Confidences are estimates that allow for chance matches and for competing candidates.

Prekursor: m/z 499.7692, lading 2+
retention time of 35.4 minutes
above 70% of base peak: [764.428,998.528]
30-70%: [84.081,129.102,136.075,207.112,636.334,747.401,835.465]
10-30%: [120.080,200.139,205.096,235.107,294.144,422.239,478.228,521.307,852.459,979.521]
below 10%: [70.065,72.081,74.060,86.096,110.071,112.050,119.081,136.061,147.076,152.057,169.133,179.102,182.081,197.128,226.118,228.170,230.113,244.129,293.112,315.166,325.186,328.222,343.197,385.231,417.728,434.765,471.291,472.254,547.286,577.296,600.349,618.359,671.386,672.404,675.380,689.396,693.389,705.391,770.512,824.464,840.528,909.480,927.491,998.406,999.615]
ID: YAKDVKFGA (confidence 99%)
Modifications: none; Precursor mass error: +0.6 ppm; Share of listed intensity explained: 75%; Bond coverage: 8 of 8; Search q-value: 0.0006; Protein: 60 kDa heat shock protein, mitochondrial (HSPD1, P10809); Neutral mass: 997.524 Da; Order not fixed by the main ion series: none
Peaks accounted for: 72.081: immonium V, 84.081: immonium K-17, 120.080: immonium F, 136.075: immonium Y, 147.076: y2, 200.139: AK internal, 205.096: FG internal, 207.112: a2, 228.170: VK internal, 235.107: b2, 244.129: KD internal, 294.144: y3, 315.166: AKD internal, 343.197: KDV internal, 417.728: b7-18^2, 422.239: y4, 471.291: KDVK internal, 478.228: b4, 521.307: y5, 577.296: b5, 636.334: y6, 705.391: b6, 747.401: y7-17, 764.428: y7, 824.464: a7, 835.465: y8, 852.459: b7, 909.480: b8, 998.528: precursor

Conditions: The study covers Homo sapiens and Human immunodeficiency virus 1. Conditions of this sample: strain: CD4.221-C*12:02; material: B lymphoblastoid cells; treatment: HIV-1 NL4-3 infection; genotype: virus wild type; time: 3 days post infection; extract: HLA class I peptides (W6/32 immunoprecipitation); fraction: odd fraction pool. There was no protease digestion in this experiment. The instrument in this experiment was Q Exactive HF.